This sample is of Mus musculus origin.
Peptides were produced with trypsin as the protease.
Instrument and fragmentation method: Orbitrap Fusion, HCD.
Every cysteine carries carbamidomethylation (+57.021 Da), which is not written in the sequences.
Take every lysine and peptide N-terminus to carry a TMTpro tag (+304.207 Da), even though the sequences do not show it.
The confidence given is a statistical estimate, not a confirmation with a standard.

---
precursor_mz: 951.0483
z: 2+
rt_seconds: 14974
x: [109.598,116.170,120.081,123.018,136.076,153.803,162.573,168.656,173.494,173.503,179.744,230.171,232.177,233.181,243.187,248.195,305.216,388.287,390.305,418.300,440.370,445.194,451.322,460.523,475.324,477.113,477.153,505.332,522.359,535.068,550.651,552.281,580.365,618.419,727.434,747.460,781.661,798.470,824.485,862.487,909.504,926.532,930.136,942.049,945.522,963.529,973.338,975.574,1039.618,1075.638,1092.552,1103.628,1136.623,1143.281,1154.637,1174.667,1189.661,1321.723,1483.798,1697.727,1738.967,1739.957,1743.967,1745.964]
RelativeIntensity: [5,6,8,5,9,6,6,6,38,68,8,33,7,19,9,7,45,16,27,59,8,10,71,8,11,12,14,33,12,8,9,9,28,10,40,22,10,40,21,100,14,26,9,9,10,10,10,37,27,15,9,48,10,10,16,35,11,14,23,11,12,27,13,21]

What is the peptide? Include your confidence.
ISLEDIQAFEK - confident

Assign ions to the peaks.
451.322 -> y1, 580.365 -> y2, 727.434 -> y3, 798.470 -> y4, 926.532 -> y5, 1039.618 -> y6, 1154.637 -> y7, 1483.798 -> y10, 418.300 -> b1, 505.332 -> b2, 618.419 -> b3, 747.460 -> b4, 862.487 -> b5, 975.574 -> b6, 1103.628 -> b7, 1174.667 -> b8, 909.504 -> y5-NH3, 1136.623 -> y7-H2O, 390.305 -> a1, 1075.638 -> a7, 942.049 -> precursor-H2O²⁺, 445.194 -> int. SLED, 120.081 -> F immonium, 305.216 -> intact tag